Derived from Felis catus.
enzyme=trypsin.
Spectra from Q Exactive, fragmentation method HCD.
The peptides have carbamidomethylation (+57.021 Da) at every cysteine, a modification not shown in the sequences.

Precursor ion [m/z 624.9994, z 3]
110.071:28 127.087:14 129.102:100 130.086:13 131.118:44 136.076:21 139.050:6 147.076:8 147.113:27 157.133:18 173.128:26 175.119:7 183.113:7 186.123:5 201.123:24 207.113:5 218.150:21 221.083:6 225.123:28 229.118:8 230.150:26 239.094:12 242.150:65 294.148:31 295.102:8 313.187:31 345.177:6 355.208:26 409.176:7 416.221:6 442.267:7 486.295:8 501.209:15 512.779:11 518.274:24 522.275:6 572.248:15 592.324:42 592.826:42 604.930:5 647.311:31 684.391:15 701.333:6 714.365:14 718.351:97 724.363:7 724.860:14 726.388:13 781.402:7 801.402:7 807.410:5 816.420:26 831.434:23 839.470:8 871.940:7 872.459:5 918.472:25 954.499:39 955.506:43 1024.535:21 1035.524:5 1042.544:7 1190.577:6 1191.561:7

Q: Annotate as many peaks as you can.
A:
ion	m/z
y1-H2O	129.102
y6	718.351
b2	242.150
b3	313.187
y5	647.311
b2-NH3	225.123
immonium H	110.071
y1	147.113
y3	355.208
y16++	816.420
y8	918.472
y4	518.274
y2-NH3	201.123
y7	831.434
immonium Y	136.076
y2	218.150
b11-H2O	1024.535
internal AEYH	501.209
y1-NH3	130.086
b11-H2O++	512.779
y17-NH3++	871.940
y14++	724.363
internal ALKE	442.267
b11	1042.544
y12	1190.577
internal KES	345.177
y6-NH3	701.333
y7++	416.221
y16-H2O++	807.410

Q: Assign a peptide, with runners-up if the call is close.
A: LQALKESGGASLAEYHAK
Match probability: 0.99